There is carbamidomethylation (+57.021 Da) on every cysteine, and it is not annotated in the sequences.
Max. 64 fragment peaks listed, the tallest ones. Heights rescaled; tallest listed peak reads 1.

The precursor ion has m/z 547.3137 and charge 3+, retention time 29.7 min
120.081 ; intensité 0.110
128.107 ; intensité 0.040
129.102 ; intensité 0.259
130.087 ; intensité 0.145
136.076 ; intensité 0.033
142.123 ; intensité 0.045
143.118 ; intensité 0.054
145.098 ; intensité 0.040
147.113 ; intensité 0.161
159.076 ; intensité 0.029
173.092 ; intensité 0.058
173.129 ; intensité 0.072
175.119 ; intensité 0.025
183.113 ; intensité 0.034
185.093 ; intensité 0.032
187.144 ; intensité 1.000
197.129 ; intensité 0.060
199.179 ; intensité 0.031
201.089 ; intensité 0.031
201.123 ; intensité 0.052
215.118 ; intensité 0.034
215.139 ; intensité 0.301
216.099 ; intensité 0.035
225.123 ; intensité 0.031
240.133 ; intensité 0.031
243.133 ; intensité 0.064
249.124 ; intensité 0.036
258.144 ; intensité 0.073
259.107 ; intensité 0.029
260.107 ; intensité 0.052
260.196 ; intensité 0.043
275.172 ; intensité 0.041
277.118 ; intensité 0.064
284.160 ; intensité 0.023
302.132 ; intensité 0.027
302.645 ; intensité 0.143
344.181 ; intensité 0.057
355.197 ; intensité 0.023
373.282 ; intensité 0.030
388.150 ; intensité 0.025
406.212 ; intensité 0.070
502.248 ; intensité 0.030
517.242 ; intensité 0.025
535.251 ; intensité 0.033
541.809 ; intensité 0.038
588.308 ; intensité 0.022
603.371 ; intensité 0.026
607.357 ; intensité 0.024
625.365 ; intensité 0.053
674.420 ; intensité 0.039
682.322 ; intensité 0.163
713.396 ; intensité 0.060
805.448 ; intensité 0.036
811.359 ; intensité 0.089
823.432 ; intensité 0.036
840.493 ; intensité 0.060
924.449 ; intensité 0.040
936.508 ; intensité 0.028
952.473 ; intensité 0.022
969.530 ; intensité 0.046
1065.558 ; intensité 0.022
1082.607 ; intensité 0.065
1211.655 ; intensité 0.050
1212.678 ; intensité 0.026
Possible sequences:
#1 TLTLELESKHDLLK	0.99
PTMs: none
Monoisotopic mass: 1638.9192 Da
Precursor error: +0.0 ppm
Matched intensity: 56%
Backbone bonds with an ion: 9 of 13
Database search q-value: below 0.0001
Taxon: Echinococcus multilocularis
Neutral mass: 1638.919 Da
Residues the ladder does not order: T1-L2, T3-L4, S8-K9, H10-D11
Peak identities: 187.144 [y3++], 215.139 [b2], 129.102 [y1-H2O], 147.113 [y1], 130.087 [y1-NH3], 1082.607 [y9], 243.133 [LE internal], 840.493 [y7], 197.129 [b2-H2O], 713.396 [y12++], 344.181 [TLE internal], 625.365 [y5], 1211.655 [y10], 969.530 [y8], 260.196 [y2], 541.809 [y9++], 225.123 [LE-H2O internal], 373.282 [y3], 607.357 [y5-H2O]
Likely interfering peptide: VTTAESQLEFEMQK/3 at m/z 547.60, with 201.123 [b2], 275.172 [y2], 406.212 [y3], 502.248 [b5], 535.251 [y4], 682.322 [y5], 811.359 [y6], 924.449 [y7]

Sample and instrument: The specimen is from Echinococcus multilocularis. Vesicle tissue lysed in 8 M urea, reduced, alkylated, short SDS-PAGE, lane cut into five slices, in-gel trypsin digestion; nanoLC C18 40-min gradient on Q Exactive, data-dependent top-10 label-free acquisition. Sample conditions: material: metacestode vesicle tissue; method: nanoLC C18, Q Exactive, data-dependent label-free. Enzymatic digestion was performed using trypsin. Fragmented by HCD.